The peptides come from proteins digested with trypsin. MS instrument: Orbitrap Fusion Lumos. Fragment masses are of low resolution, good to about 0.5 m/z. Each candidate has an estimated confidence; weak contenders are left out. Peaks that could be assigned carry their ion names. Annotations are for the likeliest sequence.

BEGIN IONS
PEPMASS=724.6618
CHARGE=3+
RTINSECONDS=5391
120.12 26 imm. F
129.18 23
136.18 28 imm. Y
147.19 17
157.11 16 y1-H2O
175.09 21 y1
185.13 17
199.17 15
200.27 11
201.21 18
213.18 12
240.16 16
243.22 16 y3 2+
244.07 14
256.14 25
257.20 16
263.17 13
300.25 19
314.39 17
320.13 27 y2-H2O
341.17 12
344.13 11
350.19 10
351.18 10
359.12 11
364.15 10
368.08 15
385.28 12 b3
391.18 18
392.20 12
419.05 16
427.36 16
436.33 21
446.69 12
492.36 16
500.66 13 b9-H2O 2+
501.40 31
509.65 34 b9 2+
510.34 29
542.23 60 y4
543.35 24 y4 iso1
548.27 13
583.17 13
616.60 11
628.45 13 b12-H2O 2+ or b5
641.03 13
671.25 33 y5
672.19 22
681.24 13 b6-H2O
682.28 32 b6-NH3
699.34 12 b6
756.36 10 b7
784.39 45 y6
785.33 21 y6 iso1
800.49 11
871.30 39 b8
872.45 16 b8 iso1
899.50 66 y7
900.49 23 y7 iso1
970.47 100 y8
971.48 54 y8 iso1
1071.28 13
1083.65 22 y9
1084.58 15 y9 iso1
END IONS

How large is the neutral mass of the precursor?
Result 2170.964 Da; calc: (m/z − 1.00728) × 3.

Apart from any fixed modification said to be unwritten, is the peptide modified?
Yes. The peptide carries the following: oxidation on M9.

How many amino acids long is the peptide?
19 amino acid residues.

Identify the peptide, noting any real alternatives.
QQQENAGDM(ox)ALADLEGFYR
Probability: 99%

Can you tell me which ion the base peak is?
The peak at m/z 970.47 is y8: the last 8 residues (ADLEGFYR), charge 1+.